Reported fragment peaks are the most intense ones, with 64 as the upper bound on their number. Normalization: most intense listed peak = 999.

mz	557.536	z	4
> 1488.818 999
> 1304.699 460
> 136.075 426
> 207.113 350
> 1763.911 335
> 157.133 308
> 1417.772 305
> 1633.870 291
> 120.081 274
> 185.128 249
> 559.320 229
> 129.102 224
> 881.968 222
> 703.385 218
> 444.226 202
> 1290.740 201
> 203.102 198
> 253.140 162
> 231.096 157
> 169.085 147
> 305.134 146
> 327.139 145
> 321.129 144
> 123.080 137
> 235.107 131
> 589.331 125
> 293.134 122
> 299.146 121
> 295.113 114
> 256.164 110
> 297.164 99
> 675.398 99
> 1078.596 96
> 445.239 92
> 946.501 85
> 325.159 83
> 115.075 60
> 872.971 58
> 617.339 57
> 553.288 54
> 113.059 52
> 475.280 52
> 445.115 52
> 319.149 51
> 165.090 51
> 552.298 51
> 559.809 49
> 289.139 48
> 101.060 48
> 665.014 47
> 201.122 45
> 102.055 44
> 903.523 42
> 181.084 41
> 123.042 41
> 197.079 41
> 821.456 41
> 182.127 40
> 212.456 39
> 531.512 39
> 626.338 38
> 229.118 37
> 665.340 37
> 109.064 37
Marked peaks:
imm. Y 136.08
a2 207.11
y14 1633.87
imm. F 120.08
y1-H2O 129.10
y15^2+ 881.97
y12^2+ 703.39
y11 1290.74
b2 235.11
y10^2+ 589.33
y9 1078.60
y16^2+ 946.50
y15-H2O^2+ 872.97
precursor-NH3^4+ 553.29
y8^2+ 475.28
y17^3+ 665.01
imm. E 102.06
y7 821.46
Matches:
* AYTEEDLDLVEKGFSNLRK	99%
Mods: none; Monoisotopic mass: 2226.1168 Da; Matched intensity: 32%; Bond coverage: 10 of 18; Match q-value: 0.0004; Protein: C-1-tetrahydrofolate synthase, cytoplasmic (Mthfd1, Q922D8); Protein positions: 722-740; Taxon: Mus musculus; Stretches of unproven order: A1-Y2, D6-L7, G13-K19

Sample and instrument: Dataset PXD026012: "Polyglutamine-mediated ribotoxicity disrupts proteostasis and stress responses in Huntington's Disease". The study's record names Homo sapiens and Mus musculus. Digest: trypsin. Where isotope peaks gave a fragment's charge, it was converted to its singly charged m/z.